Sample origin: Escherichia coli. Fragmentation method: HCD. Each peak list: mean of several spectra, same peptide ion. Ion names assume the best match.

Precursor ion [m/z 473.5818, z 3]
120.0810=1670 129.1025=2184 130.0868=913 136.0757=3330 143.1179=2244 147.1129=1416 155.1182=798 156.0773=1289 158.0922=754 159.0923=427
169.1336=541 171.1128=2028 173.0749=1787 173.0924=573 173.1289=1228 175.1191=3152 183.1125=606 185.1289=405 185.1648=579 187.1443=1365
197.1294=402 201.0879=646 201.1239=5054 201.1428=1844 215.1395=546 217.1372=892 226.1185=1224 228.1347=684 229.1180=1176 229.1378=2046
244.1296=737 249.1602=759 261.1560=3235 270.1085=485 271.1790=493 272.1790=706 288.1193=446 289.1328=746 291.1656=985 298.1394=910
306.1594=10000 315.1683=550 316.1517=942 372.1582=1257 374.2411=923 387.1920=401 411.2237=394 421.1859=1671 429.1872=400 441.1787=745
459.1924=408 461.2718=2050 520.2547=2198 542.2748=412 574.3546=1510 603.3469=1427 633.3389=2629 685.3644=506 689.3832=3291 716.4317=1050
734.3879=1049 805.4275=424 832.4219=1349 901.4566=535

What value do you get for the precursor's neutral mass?
The calculation (m/z − 1.00728) × 3 returns 1417.724 Da.

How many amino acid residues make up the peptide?
Number of residues: 13.

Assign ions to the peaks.
y(1)	175.1191
y(2)	306.1594
y(3)	421.1859
y(4)	520.2547
y(5)	633.3389
y(6)	734.3879
y(7)	805.4275
b(2)	171.1128
b(4)	387.1920
y(1)-NH3	158.0922
y(2)-NH3	289.1328
y(8)-H2O	901.4566
a(2)	143.1179
int. AES-H2O	270.1085
int. AES	288.1193
int. SLN	315.1683

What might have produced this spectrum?
VAESLNATLVDMR
ID confidence: firm

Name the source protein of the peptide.
1-deoxy-D-xylulose-5-phosphate synthase (dxs, P77488), residues 521 to 533.